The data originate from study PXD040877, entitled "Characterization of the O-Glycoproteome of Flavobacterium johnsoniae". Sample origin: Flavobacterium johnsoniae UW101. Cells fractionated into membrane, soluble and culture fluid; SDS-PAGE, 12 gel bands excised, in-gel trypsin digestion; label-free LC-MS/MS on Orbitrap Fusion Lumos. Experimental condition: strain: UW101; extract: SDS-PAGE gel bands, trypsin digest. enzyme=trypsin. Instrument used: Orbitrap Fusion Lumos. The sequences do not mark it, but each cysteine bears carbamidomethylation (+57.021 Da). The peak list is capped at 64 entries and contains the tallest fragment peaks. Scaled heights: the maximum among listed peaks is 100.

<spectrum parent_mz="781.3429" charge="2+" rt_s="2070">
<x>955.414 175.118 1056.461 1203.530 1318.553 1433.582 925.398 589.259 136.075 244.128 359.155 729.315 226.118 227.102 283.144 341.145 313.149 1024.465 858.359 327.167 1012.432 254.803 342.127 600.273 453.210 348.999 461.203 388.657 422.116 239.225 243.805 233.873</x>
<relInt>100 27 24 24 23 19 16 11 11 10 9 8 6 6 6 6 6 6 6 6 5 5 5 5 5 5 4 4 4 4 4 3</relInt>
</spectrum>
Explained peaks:
- y1 +R, 175.118
- y3 +YD, 453.210
- y4 +F, 600.273
- y5 +E, 729.315
- y6 +E, 858.359
- y7 +P, 955.414
- y8 +T, 1056.461
- y9 +F, 1203.530
- y10 +D, 1318.553
- y11 +D, 1433.582
- b2 +KD, 244.128
- b3 +D, 359.155
- b2-H2O, 226.118
- b2-NH3, 227.102
- b3-H2O, 341.145
- b3-NH3, 342.127
- b5-H2O, 589.259
- internal-DFTP, 461.203
- imm. Y, 136.075
Putative peptide: KDDFTPEEFYDR
Reliability: confident, 99%
Mods: none
Chemical formula: C70H96N16O25
Calculated monoisotopic mass: 1560.6733 Da
Precursor error: -1.3 ppm
Share of listed intensity explained: 81%
Backbone bonds with an ion: 10 of 11
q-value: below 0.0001
Protein: Predicted 3'-5' exonuclease PolB-like domain-containing protein (Fjoh_0877, A5FLK2)
Protein's organism: Flavobacterium johnsoniae
Precursor neutral mass: 1560.671 Da